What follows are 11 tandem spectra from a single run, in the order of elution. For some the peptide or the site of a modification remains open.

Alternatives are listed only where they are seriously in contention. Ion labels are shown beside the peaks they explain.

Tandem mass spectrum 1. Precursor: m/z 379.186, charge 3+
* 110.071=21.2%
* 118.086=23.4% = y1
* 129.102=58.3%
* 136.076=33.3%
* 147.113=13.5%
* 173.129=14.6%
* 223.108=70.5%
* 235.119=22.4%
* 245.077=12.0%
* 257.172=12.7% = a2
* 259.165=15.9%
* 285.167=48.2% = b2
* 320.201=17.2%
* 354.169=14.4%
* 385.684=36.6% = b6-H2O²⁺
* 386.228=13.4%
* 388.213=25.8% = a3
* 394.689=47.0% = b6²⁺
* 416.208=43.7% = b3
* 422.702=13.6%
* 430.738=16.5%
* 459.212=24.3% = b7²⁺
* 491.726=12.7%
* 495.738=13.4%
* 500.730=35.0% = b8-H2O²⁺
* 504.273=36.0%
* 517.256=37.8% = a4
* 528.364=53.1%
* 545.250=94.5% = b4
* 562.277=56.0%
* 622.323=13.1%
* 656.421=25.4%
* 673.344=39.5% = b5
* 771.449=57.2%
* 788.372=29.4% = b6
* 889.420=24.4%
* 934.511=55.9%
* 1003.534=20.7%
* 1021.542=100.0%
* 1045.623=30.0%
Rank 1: RQMEKDETV
ID confidence: almost certain

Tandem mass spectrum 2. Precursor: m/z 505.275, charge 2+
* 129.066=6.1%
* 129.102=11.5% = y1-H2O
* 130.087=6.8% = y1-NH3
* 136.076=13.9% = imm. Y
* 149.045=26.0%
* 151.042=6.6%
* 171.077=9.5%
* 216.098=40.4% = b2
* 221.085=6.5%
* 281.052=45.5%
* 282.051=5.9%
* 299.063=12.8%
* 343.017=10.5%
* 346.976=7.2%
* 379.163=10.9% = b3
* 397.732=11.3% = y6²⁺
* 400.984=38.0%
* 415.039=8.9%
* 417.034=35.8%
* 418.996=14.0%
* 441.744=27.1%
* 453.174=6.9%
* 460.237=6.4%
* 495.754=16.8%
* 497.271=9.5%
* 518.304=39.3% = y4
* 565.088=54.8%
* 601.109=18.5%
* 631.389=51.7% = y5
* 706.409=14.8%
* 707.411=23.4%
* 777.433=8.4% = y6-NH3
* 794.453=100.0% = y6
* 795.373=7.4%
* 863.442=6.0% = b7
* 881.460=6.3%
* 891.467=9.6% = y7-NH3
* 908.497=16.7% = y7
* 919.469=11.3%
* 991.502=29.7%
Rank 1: TNYITRNK
ID confidence: almost certain

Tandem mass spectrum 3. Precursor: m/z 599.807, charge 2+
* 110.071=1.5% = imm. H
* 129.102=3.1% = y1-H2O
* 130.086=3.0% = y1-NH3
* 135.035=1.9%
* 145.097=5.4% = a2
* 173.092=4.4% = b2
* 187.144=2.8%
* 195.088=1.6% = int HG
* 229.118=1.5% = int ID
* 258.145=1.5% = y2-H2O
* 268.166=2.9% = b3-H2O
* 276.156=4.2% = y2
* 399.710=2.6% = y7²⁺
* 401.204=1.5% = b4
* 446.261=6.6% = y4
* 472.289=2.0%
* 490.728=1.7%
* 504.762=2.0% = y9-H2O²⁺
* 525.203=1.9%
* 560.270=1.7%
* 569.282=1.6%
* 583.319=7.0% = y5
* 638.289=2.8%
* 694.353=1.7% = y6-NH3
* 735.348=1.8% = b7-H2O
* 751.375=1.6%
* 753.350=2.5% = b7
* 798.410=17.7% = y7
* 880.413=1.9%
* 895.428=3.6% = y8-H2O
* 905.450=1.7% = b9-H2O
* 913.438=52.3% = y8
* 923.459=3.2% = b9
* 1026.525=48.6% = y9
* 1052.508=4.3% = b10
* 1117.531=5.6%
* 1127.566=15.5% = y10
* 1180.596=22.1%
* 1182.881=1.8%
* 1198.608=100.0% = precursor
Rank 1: ATIDSQHGIEK
ID confidence: almost certain

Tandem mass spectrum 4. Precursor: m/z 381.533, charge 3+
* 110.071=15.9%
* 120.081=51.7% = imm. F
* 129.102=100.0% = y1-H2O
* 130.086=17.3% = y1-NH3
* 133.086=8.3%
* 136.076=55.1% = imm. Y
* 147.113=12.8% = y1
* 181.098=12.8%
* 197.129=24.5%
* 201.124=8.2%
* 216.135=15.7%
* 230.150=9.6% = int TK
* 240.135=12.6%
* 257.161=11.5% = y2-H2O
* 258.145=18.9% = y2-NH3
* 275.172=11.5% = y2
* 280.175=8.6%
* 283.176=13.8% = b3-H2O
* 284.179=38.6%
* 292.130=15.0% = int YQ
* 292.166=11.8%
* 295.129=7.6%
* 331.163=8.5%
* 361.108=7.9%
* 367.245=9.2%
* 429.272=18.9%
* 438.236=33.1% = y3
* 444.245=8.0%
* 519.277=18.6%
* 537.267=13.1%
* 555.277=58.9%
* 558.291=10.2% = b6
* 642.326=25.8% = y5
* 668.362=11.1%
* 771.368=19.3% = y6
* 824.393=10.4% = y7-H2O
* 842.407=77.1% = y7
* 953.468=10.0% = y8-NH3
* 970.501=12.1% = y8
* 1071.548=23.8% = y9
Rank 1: ATKAEGFYQK
ID confidence: almost certain

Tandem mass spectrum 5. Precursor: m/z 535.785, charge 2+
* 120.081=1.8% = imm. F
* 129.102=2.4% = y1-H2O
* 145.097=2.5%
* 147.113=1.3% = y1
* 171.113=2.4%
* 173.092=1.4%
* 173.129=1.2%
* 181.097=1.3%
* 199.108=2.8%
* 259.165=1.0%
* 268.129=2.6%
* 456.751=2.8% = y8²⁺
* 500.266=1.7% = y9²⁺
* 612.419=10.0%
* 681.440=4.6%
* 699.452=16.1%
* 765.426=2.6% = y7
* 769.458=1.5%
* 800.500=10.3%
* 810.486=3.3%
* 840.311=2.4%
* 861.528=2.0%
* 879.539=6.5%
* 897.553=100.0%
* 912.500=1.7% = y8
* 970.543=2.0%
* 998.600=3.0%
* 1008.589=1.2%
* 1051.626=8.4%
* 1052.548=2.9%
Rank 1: ASFGKSFAQK
ID confidence: highly likely
Likely co-fragmented peptide: ATPTSPIRVK/2 at m/z 535.32, with b2 173.092, y5 612.419, y6 699.452, y7 800.500, y8 897.553, y9 998.600

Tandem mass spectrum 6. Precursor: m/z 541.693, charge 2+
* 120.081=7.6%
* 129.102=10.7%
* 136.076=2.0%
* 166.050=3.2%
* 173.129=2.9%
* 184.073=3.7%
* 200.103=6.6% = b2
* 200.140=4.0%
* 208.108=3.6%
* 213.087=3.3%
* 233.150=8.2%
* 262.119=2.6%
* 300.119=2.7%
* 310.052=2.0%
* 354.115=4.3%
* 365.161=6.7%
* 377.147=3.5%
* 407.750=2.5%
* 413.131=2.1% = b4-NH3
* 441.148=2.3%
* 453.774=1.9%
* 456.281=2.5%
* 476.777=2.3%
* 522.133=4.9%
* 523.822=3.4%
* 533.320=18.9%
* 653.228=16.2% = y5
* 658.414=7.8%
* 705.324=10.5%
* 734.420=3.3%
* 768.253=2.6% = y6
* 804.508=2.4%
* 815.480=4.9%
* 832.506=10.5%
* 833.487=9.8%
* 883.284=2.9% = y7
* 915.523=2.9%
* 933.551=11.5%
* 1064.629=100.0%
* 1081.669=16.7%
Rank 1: QADDQDMME
ID confidence: more likely than not

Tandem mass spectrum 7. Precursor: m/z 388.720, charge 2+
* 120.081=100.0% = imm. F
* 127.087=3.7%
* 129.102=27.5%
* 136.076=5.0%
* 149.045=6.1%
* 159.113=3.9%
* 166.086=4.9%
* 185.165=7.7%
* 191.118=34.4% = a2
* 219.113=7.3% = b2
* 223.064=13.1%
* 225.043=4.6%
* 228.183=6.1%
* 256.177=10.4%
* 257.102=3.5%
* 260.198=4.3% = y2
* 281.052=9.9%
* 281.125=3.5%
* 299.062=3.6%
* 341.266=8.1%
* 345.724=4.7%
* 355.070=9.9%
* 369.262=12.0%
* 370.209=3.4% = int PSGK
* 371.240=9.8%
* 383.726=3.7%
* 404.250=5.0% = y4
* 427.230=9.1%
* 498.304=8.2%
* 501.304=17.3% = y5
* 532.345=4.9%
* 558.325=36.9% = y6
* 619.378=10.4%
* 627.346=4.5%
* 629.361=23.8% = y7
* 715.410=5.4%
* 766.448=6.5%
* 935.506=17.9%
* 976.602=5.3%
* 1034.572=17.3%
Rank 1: FAGPSGKL
ID confidence: almost certain

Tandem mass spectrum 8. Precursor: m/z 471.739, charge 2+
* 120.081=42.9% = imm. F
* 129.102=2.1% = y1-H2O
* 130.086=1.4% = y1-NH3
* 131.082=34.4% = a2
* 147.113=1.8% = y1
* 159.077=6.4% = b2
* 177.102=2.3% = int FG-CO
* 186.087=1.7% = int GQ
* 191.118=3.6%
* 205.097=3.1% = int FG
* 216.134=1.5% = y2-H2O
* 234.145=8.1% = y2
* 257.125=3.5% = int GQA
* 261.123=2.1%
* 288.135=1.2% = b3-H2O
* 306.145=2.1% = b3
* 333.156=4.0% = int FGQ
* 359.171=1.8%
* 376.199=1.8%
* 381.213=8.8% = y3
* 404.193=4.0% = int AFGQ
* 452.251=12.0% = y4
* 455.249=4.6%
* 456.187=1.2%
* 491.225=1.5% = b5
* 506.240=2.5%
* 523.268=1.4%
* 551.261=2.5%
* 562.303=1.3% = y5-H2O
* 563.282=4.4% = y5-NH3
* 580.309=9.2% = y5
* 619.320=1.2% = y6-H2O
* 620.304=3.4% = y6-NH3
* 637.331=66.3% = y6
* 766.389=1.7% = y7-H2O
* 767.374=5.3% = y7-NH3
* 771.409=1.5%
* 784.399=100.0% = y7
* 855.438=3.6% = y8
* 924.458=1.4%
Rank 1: SAFGQAFSK
ID confidence: almost certain

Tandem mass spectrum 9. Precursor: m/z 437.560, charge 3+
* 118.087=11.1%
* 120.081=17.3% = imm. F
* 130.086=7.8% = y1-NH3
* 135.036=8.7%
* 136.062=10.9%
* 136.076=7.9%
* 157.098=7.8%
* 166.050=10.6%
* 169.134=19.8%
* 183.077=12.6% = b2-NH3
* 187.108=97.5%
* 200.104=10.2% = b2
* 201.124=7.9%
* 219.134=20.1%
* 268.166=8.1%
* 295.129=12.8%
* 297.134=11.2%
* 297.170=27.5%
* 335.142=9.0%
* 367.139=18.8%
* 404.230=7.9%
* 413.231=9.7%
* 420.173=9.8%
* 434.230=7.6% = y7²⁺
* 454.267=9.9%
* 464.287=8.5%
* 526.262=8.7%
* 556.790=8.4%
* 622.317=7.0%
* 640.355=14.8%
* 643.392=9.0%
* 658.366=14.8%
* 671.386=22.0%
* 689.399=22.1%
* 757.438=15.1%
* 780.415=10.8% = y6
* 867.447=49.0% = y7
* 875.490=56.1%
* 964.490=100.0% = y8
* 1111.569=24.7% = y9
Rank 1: AQFPSSGRFWK
ID confidence: highly likely

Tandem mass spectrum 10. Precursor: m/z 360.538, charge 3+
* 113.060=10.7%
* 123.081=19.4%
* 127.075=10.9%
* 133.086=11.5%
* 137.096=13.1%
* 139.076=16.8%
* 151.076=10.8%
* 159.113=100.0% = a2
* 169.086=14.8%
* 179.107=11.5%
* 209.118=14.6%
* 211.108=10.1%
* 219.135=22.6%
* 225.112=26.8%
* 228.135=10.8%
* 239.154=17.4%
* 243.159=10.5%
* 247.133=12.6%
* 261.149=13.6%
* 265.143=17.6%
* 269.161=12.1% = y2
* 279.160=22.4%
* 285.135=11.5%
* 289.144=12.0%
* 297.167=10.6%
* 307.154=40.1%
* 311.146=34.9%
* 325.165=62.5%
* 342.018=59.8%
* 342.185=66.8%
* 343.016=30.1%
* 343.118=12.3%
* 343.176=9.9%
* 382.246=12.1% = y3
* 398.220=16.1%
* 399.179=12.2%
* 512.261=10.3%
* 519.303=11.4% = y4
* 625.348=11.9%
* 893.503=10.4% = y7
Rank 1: SVLNFHLLH
ID confidence: almost certain

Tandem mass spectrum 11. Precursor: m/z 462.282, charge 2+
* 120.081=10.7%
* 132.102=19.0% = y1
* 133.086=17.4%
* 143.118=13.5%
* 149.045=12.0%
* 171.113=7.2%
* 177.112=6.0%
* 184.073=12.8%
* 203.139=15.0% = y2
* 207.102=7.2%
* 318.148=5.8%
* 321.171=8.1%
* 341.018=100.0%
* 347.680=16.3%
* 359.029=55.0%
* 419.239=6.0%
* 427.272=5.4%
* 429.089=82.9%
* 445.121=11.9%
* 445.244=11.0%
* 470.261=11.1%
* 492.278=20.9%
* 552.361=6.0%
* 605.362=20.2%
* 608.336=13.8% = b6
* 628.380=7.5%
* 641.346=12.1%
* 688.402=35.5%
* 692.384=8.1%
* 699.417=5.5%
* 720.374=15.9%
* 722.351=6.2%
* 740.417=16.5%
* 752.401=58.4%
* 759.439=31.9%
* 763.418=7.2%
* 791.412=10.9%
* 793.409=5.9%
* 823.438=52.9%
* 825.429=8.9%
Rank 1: LPNVPSIAL
ID confidence: more likely than not
Close rivals: AATPVPALAL (less likely)
The fragments do not clearly separate these candidates.

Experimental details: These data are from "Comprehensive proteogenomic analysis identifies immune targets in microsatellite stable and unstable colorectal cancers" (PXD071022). The sample was prepared from Homo sapiens. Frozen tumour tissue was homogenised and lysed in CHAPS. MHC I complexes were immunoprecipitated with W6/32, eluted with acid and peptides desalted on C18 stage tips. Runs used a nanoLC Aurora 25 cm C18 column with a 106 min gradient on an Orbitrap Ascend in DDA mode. Conditions of this sample: material: primary tumor tissue (colon); clinical group: gastrointestinal stromal tumor; extract: HLA class I peptides (W6/32 immunoprecipitation). No enzymatic digestion preceded the measurement of these peptides. Instrument used: Orbitrap Ascend.